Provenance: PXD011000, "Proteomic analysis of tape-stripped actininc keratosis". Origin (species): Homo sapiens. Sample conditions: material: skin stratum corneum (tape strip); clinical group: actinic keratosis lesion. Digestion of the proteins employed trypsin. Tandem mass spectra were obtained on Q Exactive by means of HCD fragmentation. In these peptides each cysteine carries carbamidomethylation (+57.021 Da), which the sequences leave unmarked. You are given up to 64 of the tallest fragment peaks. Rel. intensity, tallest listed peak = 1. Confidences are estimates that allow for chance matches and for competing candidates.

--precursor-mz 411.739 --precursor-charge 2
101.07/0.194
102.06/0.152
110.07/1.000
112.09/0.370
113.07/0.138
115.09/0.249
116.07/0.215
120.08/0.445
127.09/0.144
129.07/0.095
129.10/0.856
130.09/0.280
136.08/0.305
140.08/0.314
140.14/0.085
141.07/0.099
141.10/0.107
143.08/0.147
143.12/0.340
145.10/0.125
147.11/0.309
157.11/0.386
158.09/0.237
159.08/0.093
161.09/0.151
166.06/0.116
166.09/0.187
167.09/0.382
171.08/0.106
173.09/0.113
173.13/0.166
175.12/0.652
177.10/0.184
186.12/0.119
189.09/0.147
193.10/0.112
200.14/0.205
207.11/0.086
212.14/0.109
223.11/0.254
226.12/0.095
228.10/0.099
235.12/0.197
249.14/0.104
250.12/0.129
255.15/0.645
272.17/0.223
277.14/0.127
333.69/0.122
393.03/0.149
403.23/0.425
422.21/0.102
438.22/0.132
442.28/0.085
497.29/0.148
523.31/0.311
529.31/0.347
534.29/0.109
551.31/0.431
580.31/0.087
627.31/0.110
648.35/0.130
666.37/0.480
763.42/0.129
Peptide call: RHSGIPR (secure)
PTMs: none | Molecular formula: C34H59N15O9 | Theoretical neutral mass: 821.4620 Da | Share of listed intensity explained: 42% | Backbone bonds with an ion: 6 of 6 | Protein: Filaggrin (FLG, P20930) | Organism: Homo sapiens | Precursor neutral mass: 821.463 Da | Peptide ends: one end was not made by the enzyme | Order not fixed by the main ion series: none
Peak identities: 110.07 is H immonium; 112.09 is R-NH3 immonium; 157.11 is y(1)-H2O; 158.09 is y(1)-NH3; 175.12 is y(1); 255.15 is y(2)-NH3; 272.17 is y(2); 277.14 is b(2)-NH3; 333.69 is y(6)²⁺; 403.23 is parent-NH3²⁺; 438.22 is b(4); 442.28 is y(4); 523.31 is a(5); 529.31 is y(5); 551.31 is b(5); 648.35 is b(6); 666.37 is y(6)